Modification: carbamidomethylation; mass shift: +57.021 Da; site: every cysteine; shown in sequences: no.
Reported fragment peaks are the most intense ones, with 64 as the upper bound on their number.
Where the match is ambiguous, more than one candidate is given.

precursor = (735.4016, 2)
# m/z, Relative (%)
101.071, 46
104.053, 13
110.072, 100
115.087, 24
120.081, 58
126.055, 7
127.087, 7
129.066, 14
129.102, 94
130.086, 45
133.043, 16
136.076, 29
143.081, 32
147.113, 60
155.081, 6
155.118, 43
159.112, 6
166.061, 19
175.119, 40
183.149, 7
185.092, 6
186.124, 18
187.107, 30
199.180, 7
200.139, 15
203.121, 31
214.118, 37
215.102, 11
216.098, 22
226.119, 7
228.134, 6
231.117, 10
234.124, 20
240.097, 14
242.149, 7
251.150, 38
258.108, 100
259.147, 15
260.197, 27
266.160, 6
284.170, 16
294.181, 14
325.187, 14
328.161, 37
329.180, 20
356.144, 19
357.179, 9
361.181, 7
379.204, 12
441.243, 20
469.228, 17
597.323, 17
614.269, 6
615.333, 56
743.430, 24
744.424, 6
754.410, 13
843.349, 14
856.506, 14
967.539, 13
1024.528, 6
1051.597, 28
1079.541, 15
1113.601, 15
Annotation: y1 at 147.113, y2 at 260.197, y5 at 615.333, y6 at 743.430, y7 at 856.506, y9 at 1113.601, b2 at 143.081, b3 at 258.108, b4 at 357.179, b6 at 614.269, y1-18 at 129.102, y1-17 at 130.086, y5-18 at 597.323, y8-17 at 967.539, b3-18 at 240.097, a2 at 115.087, a4 at 329.180, int PEE at 356.144, int PEEI at 469.228, immonium Q at 101.071
Interpretation: AADVEQLKPEEIK
Confidence in the match: 0.90
PTMs: none
Mass error: +7.7 ppm
Protein: Midasin (MDN1, Q9NU22)
Taxon: Homo sapiens

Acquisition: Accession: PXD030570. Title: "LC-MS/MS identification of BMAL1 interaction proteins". The specimen is from Homo sapiens. The protease here was trypsin. Recorded with HCD fragmentation (instrument: Q Exactive).